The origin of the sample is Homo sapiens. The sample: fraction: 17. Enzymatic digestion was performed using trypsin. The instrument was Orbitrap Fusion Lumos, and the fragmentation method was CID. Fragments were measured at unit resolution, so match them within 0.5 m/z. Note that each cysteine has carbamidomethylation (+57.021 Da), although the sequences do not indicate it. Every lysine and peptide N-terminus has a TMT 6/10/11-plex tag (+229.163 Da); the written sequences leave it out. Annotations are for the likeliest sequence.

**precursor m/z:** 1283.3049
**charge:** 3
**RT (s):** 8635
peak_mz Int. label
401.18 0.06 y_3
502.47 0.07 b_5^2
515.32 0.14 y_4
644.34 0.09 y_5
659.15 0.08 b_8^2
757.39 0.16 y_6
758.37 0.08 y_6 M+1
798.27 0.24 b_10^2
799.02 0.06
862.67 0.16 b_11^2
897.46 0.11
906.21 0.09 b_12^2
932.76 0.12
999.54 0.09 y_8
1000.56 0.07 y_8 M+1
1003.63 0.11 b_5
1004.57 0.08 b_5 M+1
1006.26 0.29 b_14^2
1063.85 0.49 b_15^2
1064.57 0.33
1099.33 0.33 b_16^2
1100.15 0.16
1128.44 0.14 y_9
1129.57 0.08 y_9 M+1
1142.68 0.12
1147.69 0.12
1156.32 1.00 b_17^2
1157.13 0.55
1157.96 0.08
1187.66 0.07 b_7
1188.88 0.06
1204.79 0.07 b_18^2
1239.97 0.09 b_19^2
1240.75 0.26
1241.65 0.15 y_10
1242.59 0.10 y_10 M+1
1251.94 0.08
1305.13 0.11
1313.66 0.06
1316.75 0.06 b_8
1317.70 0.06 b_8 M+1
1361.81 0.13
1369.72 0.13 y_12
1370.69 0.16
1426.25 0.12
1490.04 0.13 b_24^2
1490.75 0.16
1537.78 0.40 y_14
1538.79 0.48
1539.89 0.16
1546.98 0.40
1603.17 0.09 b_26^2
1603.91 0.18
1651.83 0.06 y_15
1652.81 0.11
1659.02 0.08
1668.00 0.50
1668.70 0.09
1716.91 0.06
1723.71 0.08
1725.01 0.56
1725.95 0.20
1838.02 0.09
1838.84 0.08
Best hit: KMAVDALEYDESAEDANPAGALEEILENPER 0.99
Formula: C159[13C]8H265N39[15N]2O60S | Monoisotopic mass: 3846.8875 Da | Share of listed intensity explained: 47% | Bond coverage: 20 of 30 | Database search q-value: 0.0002 | Observed mass: 3846.893 Da